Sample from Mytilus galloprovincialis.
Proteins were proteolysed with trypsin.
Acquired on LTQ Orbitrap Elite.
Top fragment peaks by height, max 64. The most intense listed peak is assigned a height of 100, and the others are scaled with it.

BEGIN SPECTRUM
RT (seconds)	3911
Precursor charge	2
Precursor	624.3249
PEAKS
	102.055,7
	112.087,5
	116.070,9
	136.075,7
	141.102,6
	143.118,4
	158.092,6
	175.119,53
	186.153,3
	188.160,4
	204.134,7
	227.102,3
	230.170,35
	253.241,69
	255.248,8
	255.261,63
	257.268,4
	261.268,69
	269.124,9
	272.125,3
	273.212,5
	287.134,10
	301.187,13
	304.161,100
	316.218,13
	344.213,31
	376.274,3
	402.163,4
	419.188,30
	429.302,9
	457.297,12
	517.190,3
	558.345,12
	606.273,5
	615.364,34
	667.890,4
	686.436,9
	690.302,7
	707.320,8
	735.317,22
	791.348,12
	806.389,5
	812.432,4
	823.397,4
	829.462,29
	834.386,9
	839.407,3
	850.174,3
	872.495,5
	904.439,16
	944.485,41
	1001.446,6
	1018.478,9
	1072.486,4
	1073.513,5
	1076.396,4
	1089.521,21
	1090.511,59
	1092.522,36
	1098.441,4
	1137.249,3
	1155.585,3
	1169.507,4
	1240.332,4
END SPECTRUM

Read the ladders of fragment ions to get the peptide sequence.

The neutral mass calculated from the precursor m/z 624.3249 and charge 2+ is 1246.635 Da.

Reading the y ions from the C-terminus, with water plus a proton (19.018) as the start:
y1 175.119: +156.101 = R
y2 304.161: +129.042 = E
y3 419.188: +115.027 = D
y ion 690.302: +271.114 = a gap that may be D + R (this step gives no order)
y ion 791.348: +101.046 = T
y ion 904.439: +113.091 = L/I
Gap from the last y ion to MH+: 343.20 = N with the terminal +229.16

The b ions, taken from the N-terminus, build up from a proton (1.007):
b1 344.213: +343.206 = N with the terminal +229.16
b2 457.297: +113.084 = L/I
b3 558.345: +101.048 = T
b4 615.364: +57.019 = G
b6 829.462: +214.098 = a gap that may be D + V (this step gives no order)
b7 944.485: +115.023 = D
Gap between the last b ion and the whole peptide (MH+, less water): 285.15 = a gap that may be E + R, or V + W (this step gives no order)

From these steps alone: [TMT6plex]-NLTG[214.098 Da]DER. Any L could be I.

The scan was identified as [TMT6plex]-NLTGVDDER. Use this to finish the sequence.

214.098 = VD (calculated 214.095)
Calculated mass 1246.636 Da; observed 1246.635 Da.

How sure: confident, 99%
Annotation:
mz,ion
175.119,y(1)
304.161,y(2)
419.188,y(3)
690.302,y(6)
791.348,y(7)
904.439,y(8)
344.213,b(1)
457.297,b(2)
558.345,b(3)
615.364,b(4)
829.462,b(6)
944.485,b(7)
158.092,y(1)-NH3
287.134,y(2)-NH3
402.163,y(3)-NH3
517.190,y(4)-NH3
812.432,b(6)-NH3
316.218,a(1)
429.302,a(2)
272.125,int GVD
102.055,imm E
112.087,imm R-NH3
230.170,tag ion